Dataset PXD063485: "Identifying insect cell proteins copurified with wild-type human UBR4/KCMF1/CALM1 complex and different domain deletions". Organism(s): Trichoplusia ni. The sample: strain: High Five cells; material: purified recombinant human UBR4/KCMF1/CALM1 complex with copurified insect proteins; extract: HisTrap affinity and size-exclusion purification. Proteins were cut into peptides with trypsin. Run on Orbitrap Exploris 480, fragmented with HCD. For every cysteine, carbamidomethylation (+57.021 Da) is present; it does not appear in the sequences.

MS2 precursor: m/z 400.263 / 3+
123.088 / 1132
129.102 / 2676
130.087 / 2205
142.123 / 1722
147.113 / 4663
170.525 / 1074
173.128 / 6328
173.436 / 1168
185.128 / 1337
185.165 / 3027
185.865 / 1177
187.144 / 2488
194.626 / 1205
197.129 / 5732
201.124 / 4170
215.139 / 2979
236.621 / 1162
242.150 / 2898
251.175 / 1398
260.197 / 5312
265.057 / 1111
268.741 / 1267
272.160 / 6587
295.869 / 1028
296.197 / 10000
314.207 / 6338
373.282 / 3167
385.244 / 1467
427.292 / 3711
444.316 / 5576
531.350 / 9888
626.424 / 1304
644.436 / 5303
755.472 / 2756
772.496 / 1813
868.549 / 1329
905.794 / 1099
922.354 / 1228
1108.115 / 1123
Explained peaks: 147.11 = y1; 260.20 = y2; 373.28 = y3; 187.14 = y3²⁺; 444.32 = y4; 531.35 = y5; 644.44 = y6; 772.50 = y7; 215.14 = b2; 314.21 = b3; 427.29 = b4; 755.47 = b7; 129.10 = y1-H2O; 130.09 = y1-NH3; 626.42 = y6-H2O; 868.55 = y8-NH3; 197.13 = b2-H2O; 296.20 = b3-H2O; 173.13 = internal TV-CO; 185.13 = internal AL; 201.12 = internal TV; 242.15 = internal LQ; 272.16 = internal LSA; 385.24 = internal LSAL
Shortlist: {"ITVLQLSALLK": "firm"}
Mods: none
Formula: C56H103N13O15
Theoretical neutral mass: 1197.7697 Da
Explained intensity: 83%
Backbone bonds with an ion: 9 of 10
Measured neutral mass: 1197.767 Da
Order taken from the database: I1-T2